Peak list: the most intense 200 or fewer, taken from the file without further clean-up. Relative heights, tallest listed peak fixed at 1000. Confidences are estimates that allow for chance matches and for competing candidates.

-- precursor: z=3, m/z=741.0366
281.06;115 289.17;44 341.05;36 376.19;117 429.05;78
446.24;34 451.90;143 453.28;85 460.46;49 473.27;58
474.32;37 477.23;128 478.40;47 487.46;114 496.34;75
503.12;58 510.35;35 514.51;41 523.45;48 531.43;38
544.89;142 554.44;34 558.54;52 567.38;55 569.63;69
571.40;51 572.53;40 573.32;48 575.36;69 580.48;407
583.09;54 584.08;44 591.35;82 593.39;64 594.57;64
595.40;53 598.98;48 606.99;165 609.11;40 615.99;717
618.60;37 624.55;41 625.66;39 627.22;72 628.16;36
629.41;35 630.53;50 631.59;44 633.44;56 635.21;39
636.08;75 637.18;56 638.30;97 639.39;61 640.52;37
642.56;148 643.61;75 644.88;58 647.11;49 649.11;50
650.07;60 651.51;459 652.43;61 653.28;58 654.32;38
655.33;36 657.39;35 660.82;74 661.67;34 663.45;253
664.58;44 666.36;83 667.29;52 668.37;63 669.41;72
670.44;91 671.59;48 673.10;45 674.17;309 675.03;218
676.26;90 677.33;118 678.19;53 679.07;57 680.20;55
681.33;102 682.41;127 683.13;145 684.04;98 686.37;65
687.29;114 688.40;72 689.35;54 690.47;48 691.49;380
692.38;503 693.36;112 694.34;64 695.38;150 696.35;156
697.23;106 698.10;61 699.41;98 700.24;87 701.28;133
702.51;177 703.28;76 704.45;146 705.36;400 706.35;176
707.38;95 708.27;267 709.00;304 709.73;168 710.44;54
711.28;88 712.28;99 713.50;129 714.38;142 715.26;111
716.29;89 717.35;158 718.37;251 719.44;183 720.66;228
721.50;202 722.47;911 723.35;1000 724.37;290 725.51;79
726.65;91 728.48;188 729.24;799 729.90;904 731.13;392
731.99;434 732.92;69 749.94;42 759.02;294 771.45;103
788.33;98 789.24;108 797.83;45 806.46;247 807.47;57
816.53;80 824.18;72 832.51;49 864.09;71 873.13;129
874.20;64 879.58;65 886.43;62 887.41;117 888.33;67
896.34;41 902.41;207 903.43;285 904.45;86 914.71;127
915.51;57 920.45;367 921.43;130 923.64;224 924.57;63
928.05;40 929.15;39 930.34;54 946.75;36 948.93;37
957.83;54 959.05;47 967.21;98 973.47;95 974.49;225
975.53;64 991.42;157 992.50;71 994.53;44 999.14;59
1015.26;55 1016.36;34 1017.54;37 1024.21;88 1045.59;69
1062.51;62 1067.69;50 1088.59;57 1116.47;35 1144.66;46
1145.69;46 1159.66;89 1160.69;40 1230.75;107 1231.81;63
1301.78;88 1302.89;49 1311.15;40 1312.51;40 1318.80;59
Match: AATTTFGKPAAAAAANTNNTSNR
ID confidence: very strong, 98%
Mods: none; Chemical formula: C91H149N31O34; Calculated monoisotopic mass: 2220.0883 Da; Precursor error: -0.2 ppm; Intensity explained: 31%; Organism: Chlamydomonas reinhardtii; Measured neutral mass: 2220.088 Da; Order not fixed by the main ion series: A1-T5, G7-K8
Assigned peaks: 289.17 (y2 +NR), 376.19 (y3 +S), 477.23 (y4 +T), 591.35 (y5 +N), 705.36 (y6 +N), 806.46 (y7 +T), 920.45 (y8 +N), 991.42 (y9 +A), 1062.51 (y10 +A), 638.30 (y13²⁺ +AAA), 674.17 (y14²⁺ +A), 722.47 (y15²⁺ +P), 446.24 (b5), 593.39 (b6 +F), 1017.54 (b11), 1088.59 (b12 +A), 544.89 (b12²⁺), 1159.66 (b13 +A), 580.48 (b13²⁺), 1230.75 (b14 +A), 615.99 (b14²⁺), 1301.78 (b15 +A), 651.51 (b15²⁺), 759.02 (b17²⁺ +NT), 873.13 (b19²⁺ +NN), 923.64 (b20²⁺ +T), 967.21 (b21²⁺ +S), 1024.21 (b22²⁺ +N), 902.41 (y8-H2O), 903.43 (y8-NH3), 973.47 (y9-H2O), 974.49 (y9-NH3), 478.40 (y4 13C), 706.35 (y6 13C), 807.47 (y7 13C), 904.45 (y8-NH3 13C), 921.43 (y8 13C), 975.53 (y9-NH3 13C), 992.50 (y9 13C), 1160.69 (b13 13C), 1231.81 (b14 13C), 1302.89 (b15 13C)

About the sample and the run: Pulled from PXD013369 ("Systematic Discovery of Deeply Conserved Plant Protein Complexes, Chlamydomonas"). Organism(s): Chlamydomonas reinhardtii. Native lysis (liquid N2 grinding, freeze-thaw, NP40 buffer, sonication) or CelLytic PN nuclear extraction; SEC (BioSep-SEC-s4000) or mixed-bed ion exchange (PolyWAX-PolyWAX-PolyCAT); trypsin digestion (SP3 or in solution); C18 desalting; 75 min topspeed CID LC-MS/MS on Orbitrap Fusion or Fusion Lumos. Experimental condition: run type: fraction series; material: whole cells; fraction: 50. Cleavage enzyme: trypsin. Fragmented using CID. The fragment scans are low resolution (about ±0.5 m/z).